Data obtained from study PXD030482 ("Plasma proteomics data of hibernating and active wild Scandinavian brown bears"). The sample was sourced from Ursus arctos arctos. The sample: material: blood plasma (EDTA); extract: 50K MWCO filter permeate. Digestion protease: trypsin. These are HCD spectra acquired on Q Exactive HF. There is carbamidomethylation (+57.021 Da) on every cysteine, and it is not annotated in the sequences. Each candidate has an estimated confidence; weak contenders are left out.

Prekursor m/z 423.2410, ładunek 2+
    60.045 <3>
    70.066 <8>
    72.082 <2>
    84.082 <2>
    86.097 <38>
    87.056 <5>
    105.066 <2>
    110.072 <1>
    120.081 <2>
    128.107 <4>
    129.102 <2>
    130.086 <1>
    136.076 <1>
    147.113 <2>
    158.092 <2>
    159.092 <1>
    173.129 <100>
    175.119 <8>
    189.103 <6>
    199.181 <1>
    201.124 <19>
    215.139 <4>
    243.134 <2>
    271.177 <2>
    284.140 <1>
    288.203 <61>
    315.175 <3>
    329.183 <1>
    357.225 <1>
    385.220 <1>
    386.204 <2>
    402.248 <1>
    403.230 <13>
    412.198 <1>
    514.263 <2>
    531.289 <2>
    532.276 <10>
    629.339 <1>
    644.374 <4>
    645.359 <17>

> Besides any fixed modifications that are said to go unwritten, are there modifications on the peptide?
Yes, modified as follows: deamidation on N5.

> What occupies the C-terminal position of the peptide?
Arginine, i.e. R.

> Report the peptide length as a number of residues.
It contains 7 residues.

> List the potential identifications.
1. SILEN(+0.98)LR (98%)

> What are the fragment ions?
175.12 (y1 +R); 288.20 (y2 +L); 403.23 (y3 +N(+0.98)); 532.28 (y4 +E); 645.36 (y5 +L); 201.12 (b2 +SI); 158.09 (y1-NH3); 271.18 (y2-NH3); 385.22 (y3-H2O); 386.20 (y3-NH3); 514.26 (y4-H2O); 60.05 (a1); 173.13 (a2); 215.14 (LE-CO internal); 243.13 (LE internal); 86.10 (immonium L/I)

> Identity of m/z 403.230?
The identity of the m/z 403.230 peak is y3: the last 3 residues (NLR), charge 1+.

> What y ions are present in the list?
y1, y2, y3, y4 and y5.

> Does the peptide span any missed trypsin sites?
No missed cleavages.